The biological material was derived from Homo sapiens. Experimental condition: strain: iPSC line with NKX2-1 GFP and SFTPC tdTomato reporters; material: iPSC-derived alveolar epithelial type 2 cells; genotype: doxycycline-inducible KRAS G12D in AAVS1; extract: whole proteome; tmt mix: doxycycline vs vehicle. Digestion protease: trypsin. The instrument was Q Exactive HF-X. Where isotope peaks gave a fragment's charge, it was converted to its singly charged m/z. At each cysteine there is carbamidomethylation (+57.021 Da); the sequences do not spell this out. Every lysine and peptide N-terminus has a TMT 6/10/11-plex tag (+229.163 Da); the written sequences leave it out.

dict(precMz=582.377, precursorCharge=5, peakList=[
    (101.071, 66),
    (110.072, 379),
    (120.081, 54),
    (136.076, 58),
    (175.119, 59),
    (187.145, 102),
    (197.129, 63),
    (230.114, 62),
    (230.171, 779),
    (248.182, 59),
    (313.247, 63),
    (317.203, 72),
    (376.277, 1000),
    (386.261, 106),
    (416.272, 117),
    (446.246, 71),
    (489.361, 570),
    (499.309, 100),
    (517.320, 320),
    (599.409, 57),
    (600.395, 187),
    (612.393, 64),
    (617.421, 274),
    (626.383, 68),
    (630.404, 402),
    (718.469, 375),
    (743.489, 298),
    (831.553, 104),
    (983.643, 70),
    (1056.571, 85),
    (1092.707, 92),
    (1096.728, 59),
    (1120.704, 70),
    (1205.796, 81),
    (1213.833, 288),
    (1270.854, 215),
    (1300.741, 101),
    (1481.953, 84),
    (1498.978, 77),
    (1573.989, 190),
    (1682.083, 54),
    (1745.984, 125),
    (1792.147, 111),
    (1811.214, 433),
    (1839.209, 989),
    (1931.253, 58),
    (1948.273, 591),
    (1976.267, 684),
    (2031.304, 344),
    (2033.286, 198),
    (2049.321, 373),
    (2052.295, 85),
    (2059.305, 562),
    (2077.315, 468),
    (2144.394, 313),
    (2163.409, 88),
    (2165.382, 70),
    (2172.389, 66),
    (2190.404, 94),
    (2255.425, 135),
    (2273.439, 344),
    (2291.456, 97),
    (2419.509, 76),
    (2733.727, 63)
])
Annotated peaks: immonium Q = 101.07; immonium H = 110.07; TQ internal = 230.11; cleaved tag = 230.17; b1 = 317.20; y1 = 376.28; b2 = 416.27; y2 = 489.36; b3-H2O = 499.31; b3 = 517.32; y3-H2O = 599.41; y3-NH3 = 600.40; b4-H2O = 612.39; y3 = 617.42; KGPN internal = 626.38; b4 = 630.40; y4 = 718.47; b5 = 743.49; y5 = 831.55; b7 = 1213.83; b8 = 1270.85; b10 = 1481.95; a11 = 1811.21; b11 = 1839.21; a12 = 1948.27; b12 = 1976.27; a13 = 2049.32; y12 = 2052.30; b13-H2O = 2059.31; b13 = 2077.32; y13 = 2165.38; b14-H2O = 2172.39; b14 = 2190.40; b15-H2O = 2273.44; b15 = 2291.46; b16 = 2419.51
Top hit: SVTLLIKGPNKHTLTQIK - 0.99
Mods: only the fixed ones | Molecular formula: C122[13C]16H239N29[15N]4O33 | Calculated mass: 2906.8456 Da | Explained intensity: 79% | Protein match: T-complex protein 1 subunit zeta (CCT6A, P40227) | Position in protein: 371-388 | Taxon: Homo sapiens | Order not fixed by the main ion series: P9-N10